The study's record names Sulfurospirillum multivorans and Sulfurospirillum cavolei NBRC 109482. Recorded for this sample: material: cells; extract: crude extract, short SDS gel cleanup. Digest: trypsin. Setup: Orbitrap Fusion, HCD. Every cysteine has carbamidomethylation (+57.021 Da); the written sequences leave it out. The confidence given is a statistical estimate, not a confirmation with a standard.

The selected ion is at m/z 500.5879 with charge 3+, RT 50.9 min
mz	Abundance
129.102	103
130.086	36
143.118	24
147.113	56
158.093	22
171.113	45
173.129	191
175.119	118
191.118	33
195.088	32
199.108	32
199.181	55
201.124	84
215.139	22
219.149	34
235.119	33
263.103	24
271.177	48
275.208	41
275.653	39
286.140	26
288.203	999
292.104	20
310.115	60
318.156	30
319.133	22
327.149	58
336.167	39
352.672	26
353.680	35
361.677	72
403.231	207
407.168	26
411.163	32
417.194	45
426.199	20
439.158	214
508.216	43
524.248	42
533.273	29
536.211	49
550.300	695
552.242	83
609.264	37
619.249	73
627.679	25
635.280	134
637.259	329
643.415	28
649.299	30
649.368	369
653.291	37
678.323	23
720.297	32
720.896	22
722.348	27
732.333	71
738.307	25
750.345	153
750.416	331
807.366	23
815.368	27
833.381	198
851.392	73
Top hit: TPHGDEITVFDLR
Assignment confidence: 0.99
Modifications: none
Theoretical neutral mass: 1498.7416 Da
Mass error: +0.2 ppm
Explained intensity: 81%
Backbone bonds with an ion: 10 of 12
Protein match: S-ribosylhomocysteine lyase (luxS, A0AA86AN91)
Location: 27-39
Species: Sulfurospirillum multivorans
What each peak is: 158.093 y1-NH3; 171.113 a2; 173.129 int(TV-CO); 175.119 y1; 195.088 int(HG); 199.108 b2; 201.124 int(TV); 215.139 int(IT); 235.119 int(PH); 263.103 int(FD); 271.177 y2-NH3; 275.653 y4^2; 288.203 y2; 310.115 int(HGD); 318.156 b3-H2O; 319.133 b6^2; 336.167 b3; 403.231 y3; 407.168 int(PHGD); 417.194 b8-H2O^2; 426.199 b8^2; 439.158 int(HGDE); 508.216 b5; 533.273 y4-NH3; 536.211 int(PHGDE); 550.300 y4; 609.264 a6; 619.249 b6-H2O; 637.259 b6; 649.299 int(PHGDEI); 649.368 y5; 722.348 a7; 732.333 b7-H2O; 750.345 b7; 750.416 y6; 833.381 b8-H2O; 851.392 b8